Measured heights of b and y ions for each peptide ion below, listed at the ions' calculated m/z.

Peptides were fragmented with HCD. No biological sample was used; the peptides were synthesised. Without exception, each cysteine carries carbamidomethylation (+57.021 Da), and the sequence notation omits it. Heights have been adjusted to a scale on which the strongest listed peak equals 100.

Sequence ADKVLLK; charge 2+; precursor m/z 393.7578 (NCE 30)
-----
(147.113 100.0) = y1
(187.071 22.6) = b2
(260.197 41.9) = y2
(300.726 35.5) = y5(2+)
(315.166 16.1) = b3
(358.239 54.8) = y6(2+)
(373.281 38.7) = y3
(414.235 35.5) = b4
(472.349 54.8) = y4
(527.319 41.9) = b5
(600.444 54.8) = y5
(640.403 16.1) = b6
(715.471 32.3) = y6
-----

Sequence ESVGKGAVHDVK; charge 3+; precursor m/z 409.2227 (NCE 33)
-----
(147.113 63.0) = y1
(181.108 4.0) = y3(2+)
(217.082 9.0) = b2
(246.181 100.0) = y2
(249.637 23.0) = y4(2+)
(299.171 6.0) = y5(2+)
(334.690 1.0) = y6(2+)
(361.208 21.0) = y3
(363.201 11.0) = y7(2+)
(427.248 9.0) = y8(2+)
(455.759 37.0) = y9(2+)
(490.743 4.0) = b10(2+)
(498.267 30.0) = y4
(505.293 8.0) = y10(2+)
(540.278 12.0) = b11(2+)
(548.809 5.0) = y11(2+)
(597.336 8.0) = y5
(629.325 1.0) = b7
(668.373 4.0) = y6
(725.394 33.0) = y7
(728.394 1.0) = b8
(910.510 4.0) = y9
-----

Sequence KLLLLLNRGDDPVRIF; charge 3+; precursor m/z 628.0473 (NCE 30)
-----
(166.086 3.2) = y1
(242.186 15.1) = b2
(279.170 2.2) = y2
(355.270 11.8) = b3
(435.271 1.1) = y3
(468.354 7.5) = b4
(482.837 1.1) = b8(2+)
(537.788 1.1) = y9(2+)
(581.438 4.3) = b5
(594.810 8.6) = y10(2+)
(626.375 28.0) = b11(2+)
(631.393 83.8) = y5
(651.352 23.6) = y11(2+)
(694.523 1.1) = b6
(707.894 39.8) = y12(2+)
(724.435 1.1) = b13(2+)
(746.420 7.5) = y6
(764.436 48.4) = y13(2+)
(820.978 100.0) = y14(2+)
(877.520 53.8) = y15(2+)
(918.468 2.2) = y8
-----

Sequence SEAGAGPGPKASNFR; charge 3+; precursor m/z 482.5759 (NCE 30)
-----
(175.119 2.0) = y1
(217.082 27.0) = b2
(288.119 3.0) = b3
(410.227 2.0) = y7(2+)
(438.738 1.0) = y8(2+)
(487.264 14.0) = y9(2+)
(515.775 22.0) = y10(2+)
(523.262 3.0) = y4
(551.294 10.0) = y11(2+)
(579.804 42.0) = y12(2+)
(594.299 4.0) = y5
(615.323 100.0) = y13(2+)
(679.844 3.0) = y14(2+)
(819.447 4.0) = y7
(876.469 2.0) = y8
(973.521 2.0) = y9
-----

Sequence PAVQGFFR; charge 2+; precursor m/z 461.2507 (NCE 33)
-----
(169.097 76.0) = b2
(175.119 39.0) = y1
(268.166 15.0) = b3
(322.187 6.0) = y2
(526.277 55.0) = y4
(654.336 69.0) = y5
(753.404 100.0) = y6
(824.441 87.0) = y7
-----

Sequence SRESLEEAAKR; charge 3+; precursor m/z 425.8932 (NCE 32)
-----
(175.119 41.0) = y1
(187.629 7.0) = y3(2+)
(223.148 26.0) = y4(2+)
(230.611 5.0) = b4(2+)
(244.140 5.0) = b2
(287.153 2.0) = b5(2+)
(287.669 8.0) = y5(2+)
(303.214 22.0) = y2
(351.674 3.0) = b6(2+)
(352.190 4.0) = y6(2+)
(373.183 10.0) = b3
(374.251 63.0) = y3
(416.196 2.0) = b7(2+)
(445.288 97.0) = y4
(452.248 1.0) = y8(2+)
(460.215 91.0) = b4
(516.770 2.0) = y9(2+)
(573.299 100.0) = b5
(574.331 96.0) = y5
(702.342 78.0) = b6
(703.373 50.0) = y6
(816.457 1.0) = y7
(831.384 27.0) = b7
(902.421 4.0) = b8
(973.458 1.0) = b9
-----

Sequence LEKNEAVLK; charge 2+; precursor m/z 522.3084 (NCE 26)
-----
(147.113 32.0) = y1
(243.134 43.0) = b2
(260.197 31.0) = y2
(359.265 3.0) = y3
(371.229 2.0) = b3
(401.245 96.0) = y7(2+)
(430.302 8.0) = y4
(465.766 42.0) = y8(2+)
(485.272 3.0) = b4
(559.345 7.0) = y5
(614.314 3.0) = b5
(673.388 60.0) = y6
(784.420 29.0) = b7
(801.483 100.0) = y7
(897.504 25.0) = b8
(930.525 22.0) = y8
-----